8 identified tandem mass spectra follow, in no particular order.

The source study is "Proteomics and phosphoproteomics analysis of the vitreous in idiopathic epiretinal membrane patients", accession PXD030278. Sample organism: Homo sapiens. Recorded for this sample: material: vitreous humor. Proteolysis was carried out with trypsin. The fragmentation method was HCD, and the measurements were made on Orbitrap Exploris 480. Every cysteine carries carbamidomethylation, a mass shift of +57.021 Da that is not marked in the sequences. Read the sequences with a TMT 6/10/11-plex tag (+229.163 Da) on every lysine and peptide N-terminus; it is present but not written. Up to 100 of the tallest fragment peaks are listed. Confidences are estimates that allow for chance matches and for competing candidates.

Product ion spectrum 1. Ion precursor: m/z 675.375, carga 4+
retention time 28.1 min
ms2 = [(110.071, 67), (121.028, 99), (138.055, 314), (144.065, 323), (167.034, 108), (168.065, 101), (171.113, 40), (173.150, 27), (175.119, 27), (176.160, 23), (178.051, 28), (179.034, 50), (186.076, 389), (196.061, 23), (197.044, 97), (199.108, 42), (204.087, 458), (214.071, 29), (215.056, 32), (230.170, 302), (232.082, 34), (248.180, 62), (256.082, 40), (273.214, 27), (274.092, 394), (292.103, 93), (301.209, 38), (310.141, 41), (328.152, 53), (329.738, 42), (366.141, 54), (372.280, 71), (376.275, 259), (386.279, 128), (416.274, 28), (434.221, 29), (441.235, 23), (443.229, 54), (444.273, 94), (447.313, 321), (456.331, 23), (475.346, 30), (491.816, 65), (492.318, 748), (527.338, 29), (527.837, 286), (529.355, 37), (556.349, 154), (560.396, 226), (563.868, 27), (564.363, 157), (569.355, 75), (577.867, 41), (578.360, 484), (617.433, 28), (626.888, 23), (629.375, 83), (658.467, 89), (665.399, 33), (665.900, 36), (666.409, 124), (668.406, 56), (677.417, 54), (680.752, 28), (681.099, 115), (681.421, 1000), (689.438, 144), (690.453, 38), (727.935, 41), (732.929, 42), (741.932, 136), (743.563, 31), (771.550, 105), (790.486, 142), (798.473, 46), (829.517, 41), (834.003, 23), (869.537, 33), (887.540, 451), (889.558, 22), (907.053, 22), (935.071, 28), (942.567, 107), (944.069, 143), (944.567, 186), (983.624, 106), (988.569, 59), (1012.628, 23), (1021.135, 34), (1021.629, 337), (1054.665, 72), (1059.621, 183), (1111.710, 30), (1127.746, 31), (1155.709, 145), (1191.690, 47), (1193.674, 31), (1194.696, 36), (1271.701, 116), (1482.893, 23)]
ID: AKLPDATPTELAK and O-linked sugar of composition HexNAc1Hex1NeuAc1 (+656.228 Da), position not fixed by the fragments
Confidence: 90%
Peak labels: 681.421: Y0 3+, 492.318: b5 2+, 578.360: b7 2+, 204.087: oxonium HexNAc, 887.540: y6, 274.092: oxonium NeuAc-H2O, 186.076: oxonium HexNAc-H2O, 1021.629: Y0 2+, 144.065: oxonium HexNAc fragment, 447.313: y2, 138.055: oxonium HexNAc fragment, 230.170: intact tag, 527.837: b6 2+, 376.275: y1, 560.396: y3, 1059.621: y8, 1155.709: b7, 689.438: y4, 790.486: y5, 741.932: b10 2+, 386.279: b3 2+, 1271.701: y10, 983.624: b5, 771.550: b3, 168.065: oxonium HexNAc-2H2O, 444.273: y6 2+, 292.103: oxonium NeuAc, 658.467: b2, 569.355: b7-H2O 2+, 1054.665: b6, 668.406: b9-H2O 2+, 366.141: oxonium HexHexNAc, 677.417: b9 2+, 328.152: PTE internal, 798.473: b11 2+, 329.738: b2 2+, 732.929: b10-H2O 2+, 199.108: TP internal, 310.141: PTE-H2O internal, 171.113: TP-CO internal, 301.209: b1, 869.537: y6-H2O, 273.214: a1, 441.235: PTEL internal, 626.888: b8 2+

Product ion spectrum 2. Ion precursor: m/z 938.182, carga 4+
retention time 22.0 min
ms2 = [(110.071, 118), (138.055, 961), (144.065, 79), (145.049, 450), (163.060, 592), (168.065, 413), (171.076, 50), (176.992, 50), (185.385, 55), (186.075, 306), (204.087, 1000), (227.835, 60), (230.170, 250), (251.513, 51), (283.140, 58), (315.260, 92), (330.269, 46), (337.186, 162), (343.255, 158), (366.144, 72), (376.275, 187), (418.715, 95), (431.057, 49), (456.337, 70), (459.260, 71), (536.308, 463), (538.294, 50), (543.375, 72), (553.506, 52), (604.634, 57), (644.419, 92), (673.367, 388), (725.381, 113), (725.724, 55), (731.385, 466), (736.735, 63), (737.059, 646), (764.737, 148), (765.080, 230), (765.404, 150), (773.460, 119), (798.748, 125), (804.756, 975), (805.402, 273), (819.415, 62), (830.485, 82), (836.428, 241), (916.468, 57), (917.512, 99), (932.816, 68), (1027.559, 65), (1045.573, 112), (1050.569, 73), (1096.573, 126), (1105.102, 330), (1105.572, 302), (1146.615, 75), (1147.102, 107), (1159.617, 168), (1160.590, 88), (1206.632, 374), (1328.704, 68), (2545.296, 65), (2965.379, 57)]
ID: LLSTEGSQN[+1540.5285]ITYHCK
Confidence: 90%
Modifications: an N-glycan of composition HexNAc2Hex7 on N9
Calculated monoisotopic mass: 3748.6900 Da
Matched intensity: 65%
Bond coverage: 13 of 14
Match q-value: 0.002
Peak labels: 204.087: oxonium HexNAc, 804.756: Y1 3+, 138.055: oxonium HexNAc fragment, 737.059: Y0 3+, 536.308: y2, 168.065: oxonium HexNAc-2H2O, 673.367: y3, 1206.632: Y1 2+, 1105.102: Y0 2+, 186.075: oxonium HexNAc-H2O, 230.170: intact tag, 836.428: y4, 376.275: y1, 1159.617: b9, 337.186: y3 2+, 343.255: b1, 773.460: b5, 110.071: Imm-H, 1045.573: b8, 917.512: b7, 418.715: y4 2+, 644.419: b4, 315.260: a1, 830.485: b6, 144.065: oxonium HexNAc fragment, 1050.569: y6, 543.375: b3, 366.144: oxonium HexHexNAc, 456.337: b2, 1027.559: b8-H2O

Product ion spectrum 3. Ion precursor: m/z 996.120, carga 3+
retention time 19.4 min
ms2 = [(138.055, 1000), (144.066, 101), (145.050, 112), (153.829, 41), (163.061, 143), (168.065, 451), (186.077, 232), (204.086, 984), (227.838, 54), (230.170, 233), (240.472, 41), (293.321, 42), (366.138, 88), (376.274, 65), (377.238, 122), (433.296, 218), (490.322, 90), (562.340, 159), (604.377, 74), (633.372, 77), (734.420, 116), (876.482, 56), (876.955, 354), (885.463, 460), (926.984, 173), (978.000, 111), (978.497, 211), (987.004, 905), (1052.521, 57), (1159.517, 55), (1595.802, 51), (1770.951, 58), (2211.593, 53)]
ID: FLNN[+1216.4229]GTCTAEGK
Confidence: 90%
Modifications: an N-glycan of composition HexNAc2Hex5 on N4
Calculated monoisotopic mass: 2985.3412 Da
Matched intensity: 77%
Bond coverage: 9 of 11
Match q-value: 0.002
Peak labels: 138.055: oxonium HexNAc fragment, 204.086: oxonium HexNAc, 987.004: Y1 2+, 885.463: Y0 2+, 168.065: oxonium HexNAc-2H2O, 230.170: intact tag, 186.077: oxonium HexNAc-H2O, 433.296: y2, 562.340: y3, 377.238: b1, 734.420: y5, 144.066: oxonium HexNAc fragment, 490.322: b2, 366.138: oxonium HexHexNAc, 633.372: y4, 376.274: y1, 1052.521: y8, 876.482: b6

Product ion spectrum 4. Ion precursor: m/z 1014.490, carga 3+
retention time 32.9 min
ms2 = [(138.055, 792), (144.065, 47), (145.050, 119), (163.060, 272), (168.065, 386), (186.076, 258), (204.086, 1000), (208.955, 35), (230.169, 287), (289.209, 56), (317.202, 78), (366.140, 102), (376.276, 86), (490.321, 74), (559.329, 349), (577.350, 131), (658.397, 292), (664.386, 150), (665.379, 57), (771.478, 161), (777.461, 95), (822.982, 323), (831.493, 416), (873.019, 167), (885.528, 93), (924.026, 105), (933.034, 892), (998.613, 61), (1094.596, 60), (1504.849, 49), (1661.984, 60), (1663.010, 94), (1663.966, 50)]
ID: SLEVLN[+1378.4757]LSSNK at M+1
Confidence: 90%
Modifications: an N-glycan of composition HexNAc2Hex6 on N6
Calculated monoisotopic mass: 3039.4522 Da
Matched intensity: 82%
Bond coverage: 9 of 10
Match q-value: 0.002
Peak labels: 204.086: oxonium HexNAc, 933.034: Y1 2+, 138.055: oxonium HexNAc fragment, 831.493: Y0 2+, 168.065: oxonium HexNAc-2H2O, 559.329: b3, 658.397: b4, 230.169: intact tag, 186.076: oxonium HexNAc-H2O, 771.478: b5, 664.386: y4, 577.350: y3, 366.140: oxonium HexHexNAc, 777.461: y5, 885.528: b6, 376.276: y1, 317.202: b1, 490.321: y2, 998.613: b7, 1661.984: Y0, 289.209: a1, 144.065: oxonium HexNAc fragment

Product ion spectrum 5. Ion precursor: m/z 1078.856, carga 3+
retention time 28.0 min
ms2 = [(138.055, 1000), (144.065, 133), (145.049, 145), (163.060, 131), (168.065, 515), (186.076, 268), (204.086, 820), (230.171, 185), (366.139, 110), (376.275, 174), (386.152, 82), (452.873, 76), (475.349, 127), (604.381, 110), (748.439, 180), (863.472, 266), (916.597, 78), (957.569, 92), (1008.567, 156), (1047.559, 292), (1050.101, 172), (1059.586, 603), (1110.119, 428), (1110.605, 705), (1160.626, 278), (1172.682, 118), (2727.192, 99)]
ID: VN[+1216.4229]SSQVLPVDSGEVK at M+2
Confidence: 90%
Modifications: an N-glycan of composition HexNAc2Hex5 on N2
Calculated monoisotopic mass: 3231.5533 Da
Matched intensity: 72%
Bond coverage: 7 of 14
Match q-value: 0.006
Peak labels: 138.055: oxonium HexNAc fragment, 204.086: oxonium HexNAc, 1059.586: y8, 168.065: oxonium HexNAc-2H2O, 1110.119: Y1 2+, 186.076: oxonium HexNAc-H2O, 863.472: y6, 230.171: intact tag, 748.439: y5, 376.275: y1, 1008.567: Y0 2+, 144.065: oxonium HexNAc fragment, 475.349: y2, 1172.682: y9, 366.139: oxonium HexHexNAc, 604.381: y3, 957.569: b7

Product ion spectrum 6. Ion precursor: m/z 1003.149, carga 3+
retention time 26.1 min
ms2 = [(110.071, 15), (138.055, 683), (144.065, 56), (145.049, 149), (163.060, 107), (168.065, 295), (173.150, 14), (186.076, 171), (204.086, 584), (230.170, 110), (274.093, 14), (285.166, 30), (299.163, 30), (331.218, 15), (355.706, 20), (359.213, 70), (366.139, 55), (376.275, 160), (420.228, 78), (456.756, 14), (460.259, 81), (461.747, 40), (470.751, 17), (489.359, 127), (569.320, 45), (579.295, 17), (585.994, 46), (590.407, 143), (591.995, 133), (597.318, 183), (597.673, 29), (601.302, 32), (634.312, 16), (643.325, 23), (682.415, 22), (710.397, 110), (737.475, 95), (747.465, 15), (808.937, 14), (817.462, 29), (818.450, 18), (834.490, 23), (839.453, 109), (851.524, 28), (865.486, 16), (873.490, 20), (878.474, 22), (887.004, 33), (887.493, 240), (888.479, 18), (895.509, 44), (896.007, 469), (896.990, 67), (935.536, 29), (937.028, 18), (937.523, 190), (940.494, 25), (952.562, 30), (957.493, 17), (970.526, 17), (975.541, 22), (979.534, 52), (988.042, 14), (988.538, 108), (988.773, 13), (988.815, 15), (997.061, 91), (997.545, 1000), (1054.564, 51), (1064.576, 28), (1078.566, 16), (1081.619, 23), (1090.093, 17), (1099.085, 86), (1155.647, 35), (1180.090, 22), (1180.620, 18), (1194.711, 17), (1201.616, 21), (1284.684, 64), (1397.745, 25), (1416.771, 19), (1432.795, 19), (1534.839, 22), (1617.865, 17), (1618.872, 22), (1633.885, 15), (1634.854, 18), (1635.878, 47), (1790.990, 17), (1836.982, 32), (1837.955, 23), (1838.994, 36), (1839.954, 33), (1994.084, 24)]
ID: ETHLETN[+1216.4229]FTLK
Confidence: 90%
Modifications: an N-glycan of composition HexNAc2Hex5 on N7
Calculated monoisotopic mass: 3006.4209 Da
Matched intensity: 71%
Bond coverage: 10 of 10
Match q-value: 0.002
Peak labels: 997.545: Y1 2+, 138.055: oxonium HexNAc fragment, 204.086: oxonium HexNAc, 896.007: Y0 2+, 168.065: oxonium HexNAc-2H2O, 597.318: b3, 186.076: oxonium HexNAc-H2O, 376.275: y1, 590.407: y3, 489.359: y2, 230.170: intact tag, 710.397: b4, 839.453: b5, 737.475: y4, 1099.085: Y2 2+, 460.259: b2, 420.228: b5 2+, 359.213: b1, 144.065: oxonium HexNAc fragment, 366.139: oxonium HexHexNAc, 569.320: a3, 461.747: b6-H2O 2+, 601.302: b8 2+, 952.562: y6, 299.163: b3 2+, 935.536: y6-NH3, 597.673: Y0 3+, 851.524: y5, 1064.576: y7-NH3, 940.494: b6, 1397.745: b10-H2O, 1994.084: Y1, 643.325: b9-NH3 2+, 1081.619: y7, 834.490: y5-NH3, 1201.616: b8, 355.706: b4 2+, 1432.795: y10, 1790.990: Y0, 1194.711: y8, 470.751: b6 2+, 331.218: a1, 110.071: Imm-H

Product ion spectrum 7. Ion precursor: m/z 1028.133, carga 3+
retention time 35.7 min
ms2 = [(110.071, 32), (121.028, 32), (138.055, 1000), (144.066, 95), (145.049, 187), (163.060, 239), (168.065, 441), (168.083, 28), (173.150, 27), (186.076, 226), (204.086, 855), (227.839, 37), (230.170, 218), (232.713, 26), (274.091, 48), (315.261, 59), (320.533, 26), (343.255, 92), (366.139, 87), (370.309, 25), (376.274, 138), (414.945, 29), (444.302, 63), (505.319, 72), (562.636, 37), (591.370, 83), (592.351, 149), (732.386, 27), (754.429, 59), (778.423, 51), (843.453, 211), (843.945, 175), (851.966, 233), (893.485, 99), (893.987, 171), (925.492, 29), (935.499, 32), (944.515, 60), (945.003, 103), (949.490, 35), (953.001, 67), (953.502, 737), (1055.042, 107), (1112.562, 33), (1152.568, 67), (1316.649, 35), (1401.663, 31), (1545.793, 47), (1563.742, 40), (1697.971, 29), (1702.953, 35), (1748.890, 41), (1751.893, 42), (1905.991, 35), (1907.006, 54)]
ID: LTFYGN[+1378.4757]WSEK at M+1
Confidence: 90%
Modifications: an N-glycan of composition HexNAc2Hex6 on N6
Calculated monoisotopic mass: 3080.3889 Da
Matched intensity: 71%
Bond coverage: 8 of 9
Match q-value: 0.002
Peak labels: 138.055: oxonium HexNAc fragment, 204.086: oxonium HexNAc, 953.502: Y1 2+, 168.065: oxonium HexNAc-2H2O, 851.966: Y0 2+, 186.076: oxonium HexNAc-H2O, 230.170: intact tag, 592.351: y3, 376.274: y1, 1055.042: Y2 2+, 144.066: oxonium HexNAc fragment, 343.255: b1, 366.139: oxonium HexHexNAc, 591.370: b3, 505.319: y2, 444.302: b2, 754.429: b4, 315.261: a1, 1907.006: Y1 13C, 778.423: y4, 1702.953: Y0, 949.490: y6, 1905.991: Y1, 1112.562: y7, 925.492: b6

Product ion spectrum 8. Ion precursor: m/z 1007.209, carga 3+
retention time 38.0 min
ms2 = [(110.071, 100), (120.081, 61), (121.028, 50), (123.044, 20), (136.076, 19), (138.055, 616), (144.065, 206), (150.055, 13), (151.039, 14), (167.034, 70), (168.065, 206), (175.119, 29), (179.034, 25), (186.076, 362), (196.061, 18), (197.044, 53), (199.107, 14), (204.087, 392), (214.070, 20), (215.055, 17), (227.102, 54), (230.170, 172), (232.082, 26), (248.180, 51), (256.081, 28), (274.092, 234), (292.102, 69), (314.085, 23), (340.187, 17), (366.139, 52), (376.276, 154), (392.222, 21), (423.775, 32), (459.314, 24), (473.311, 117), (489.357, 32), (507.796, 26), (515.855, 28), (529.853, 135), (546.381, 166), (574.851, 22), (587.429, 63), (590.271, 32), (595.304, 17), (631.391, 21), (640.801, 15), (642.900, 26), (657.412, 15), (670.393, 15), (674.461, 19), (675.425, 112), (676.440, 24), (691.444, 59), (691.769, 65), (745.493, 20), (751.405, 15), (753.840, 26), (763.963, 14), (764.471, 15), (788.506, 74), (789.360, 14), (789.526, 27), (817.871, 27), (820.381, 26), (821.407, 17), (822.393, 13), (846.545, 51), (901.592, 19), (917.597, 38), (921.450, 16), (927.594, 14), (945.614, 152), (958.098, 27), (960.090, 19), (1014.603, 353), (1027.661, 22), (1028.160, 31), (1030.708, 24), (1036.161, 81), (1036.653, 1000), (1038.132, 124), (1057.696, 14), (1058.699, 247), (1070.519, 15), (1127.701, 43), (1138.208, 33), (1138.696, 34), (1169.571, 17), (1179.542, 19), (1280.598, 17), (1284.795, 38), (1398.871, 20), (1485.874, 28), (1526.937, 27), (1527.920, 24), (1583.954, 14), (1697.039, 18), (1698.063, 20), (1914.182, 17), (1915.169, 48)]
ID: KSATVIPEIEGIK + O-linked sugar of composition HexNAc1Hex1NeuAc2 (+947.323 Da) (site open)
Confidence: 90%
Peak labels: 1036.653: Y0 2+, 138.055: oxonium HexNAc fragment, 204.087: oxonium HexNAc, 186.076: oxonium HexNAc-H2O, 1014.603: y7, 1058.699: b6, 274.092: oxonium NeuAc-H2O, 168.065: oxonium HexNAc-2H2O, 144.065: oxonium HexNAc fragment, 230.170: intact tag, 546.381: y3, 376.276: y1, 945.614: b5, 529.853: b6 2+, 473.311: b5 2+, 675.425: y4, 788.506: y5, 292.102: oxonium NeuAc, 587.429: b1, 227.102: PE internal, 366.139: oxonium HexHexNAc, 846.545: b4, 1284.795: b8, 489.357: y2, 423.775: b4 2+, 1485.874: y12, 642.900: b8 2+, 1030.708: a6, 745.493: b3, 674.461: b2, 1697.039: b12, 340.187: IPE internal, 657.412: y4-H2O, 764.471: b10 2+ 13C, 1583.954: b11, 763.963: b10 2+, 199.107: PE-CO internal